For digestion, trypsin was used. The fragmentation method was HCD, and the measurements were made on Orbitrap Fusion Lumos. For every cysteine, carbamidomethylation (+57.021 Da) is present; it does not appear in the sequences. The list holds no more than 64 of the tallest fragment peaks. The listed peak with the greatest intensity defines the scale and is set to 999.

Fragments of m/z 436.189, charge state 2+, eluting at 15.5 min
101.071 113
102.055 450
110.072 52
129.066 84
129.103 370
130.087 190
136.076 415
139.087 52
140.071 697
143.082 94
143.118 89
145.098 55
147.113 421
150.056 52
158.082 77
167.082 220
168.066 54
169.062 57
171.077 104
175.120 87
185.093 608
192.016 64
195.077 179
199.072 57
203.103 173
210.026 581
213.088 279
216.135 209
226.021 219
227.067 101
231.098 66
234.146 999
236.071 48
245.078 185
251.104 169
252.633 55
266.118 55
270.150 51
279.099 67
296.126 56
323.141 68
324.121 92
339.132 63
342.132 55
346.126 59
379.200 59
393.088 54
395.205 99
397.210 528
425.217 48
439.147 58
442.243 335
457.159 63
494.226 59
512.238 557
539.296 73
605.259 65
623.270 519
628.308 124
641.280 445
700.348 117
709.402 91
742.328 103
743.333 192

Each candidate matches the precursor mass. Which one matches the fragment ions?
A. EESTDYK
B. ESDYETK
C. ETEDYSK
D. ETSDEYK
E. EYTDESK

Which one? C, ETEDYSK. Matched b and y ions: 3 for A, 2 for B, 7 for C, 4 for D and 3 for E.

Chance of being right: 0.99
Marked peaks: 102.055 -> a1 | 129.103 -> y1-H2O | 130.087 -> y1-NH3 | 136.076 -> imm(Y) | 147.113 -> y1 | 203.103 -> a2 | 213.088 -> b2-H2O | 216.135 -> y2-H2O | 227.067 -> int. ED-H2O | 231.098 -> b2 | 234.146 -> y2 | 245.078 -> int. ED | 251.104 -> int. YS | 279.099 -> int. DY | 342.132 -> b3-H2O | 346.126 -> int. TED | 379.200 -> y3-H2O | 397.210 -> y3 | 457.159 -> b4-H2O | 494.226 -> y4-H2O | 512.238 -> y4 | 623.270 -> y5-H2O | 641.280 -> y5 | 742.328 -> y6